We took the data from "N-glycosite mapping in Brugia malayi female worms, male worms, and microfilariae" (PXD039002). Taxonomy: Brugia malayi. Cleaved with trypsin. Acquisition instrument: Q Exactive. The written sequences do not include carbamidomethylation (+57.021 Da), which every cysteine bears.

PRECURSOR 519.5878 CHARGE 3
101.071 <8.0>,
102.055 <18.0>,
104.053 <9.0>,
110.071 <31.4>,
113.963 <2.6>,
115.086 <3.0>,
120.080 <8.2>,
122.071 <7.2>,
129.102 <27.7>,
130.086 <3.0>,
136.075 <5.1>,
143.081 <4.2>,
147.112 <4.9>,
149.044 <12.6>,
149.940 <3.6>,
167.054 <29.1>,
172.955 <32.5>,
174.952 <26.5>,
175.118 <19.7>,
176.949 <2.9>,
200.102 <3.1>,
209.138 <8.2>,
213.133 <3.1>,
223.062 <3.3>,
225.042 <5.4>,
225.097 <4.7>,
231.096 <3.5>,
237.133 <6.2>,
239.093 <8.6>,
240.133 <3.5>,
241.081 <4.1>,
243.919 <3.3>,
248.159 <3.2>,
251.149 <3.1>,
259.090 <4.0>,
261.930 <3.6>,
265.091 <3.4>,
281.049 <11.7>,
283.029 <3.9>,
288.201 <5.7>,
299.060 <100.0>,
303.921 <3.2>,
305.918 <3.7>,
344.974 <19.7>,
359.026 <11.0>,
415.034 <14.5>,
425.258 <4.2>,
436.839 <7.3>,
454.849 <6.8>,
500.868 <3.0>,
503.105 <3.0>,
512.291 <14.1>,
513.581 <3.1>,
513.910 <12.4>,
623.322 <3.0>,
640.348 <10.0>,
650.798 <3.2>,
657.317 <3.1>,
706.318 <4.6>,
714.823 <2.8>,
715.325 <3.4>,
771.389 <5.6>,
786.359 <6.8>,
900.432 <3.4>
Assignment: KQAAEEEMQSHLR, probability 0.99
Mods: none
Formula: C63H105N21O23S
Calculated monoisotopic mass: 1555.7413 Da
Precursor error: +0.2 ppm
Explained intensity: 31%
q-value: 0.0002
From protein: ATP synthase-coupling factor 6, mitochondrial (Bma-atp-4, A0A0J9XN77)
Taxon: Brugia malayi
Neutral mass: 1555.742 Da
Assigned peaks: 175.118 y1, 288.201 y2, 425.258 y3, 213.133 y3²⁺, 512.291 y4, 640.348 y5, 771.389 y6, 900.432 y7, 650.798 y11²⁺, 714.823 y12²⁺, 657.317 b6, 786.359 b7, 623.322 y5-NH3, 706.318 y12-NH3²⁺, 240.133 b2-NH3, 120.080 b2-H2O²⁺, 513.581 prec-H2O³⁺, 513.910 prec-NH3³⁺, 101.071 immonium Q, 102.055 immonium E, 104.053 immonium M, 110.071 immonium H, 715.325 y12²⁺ M+1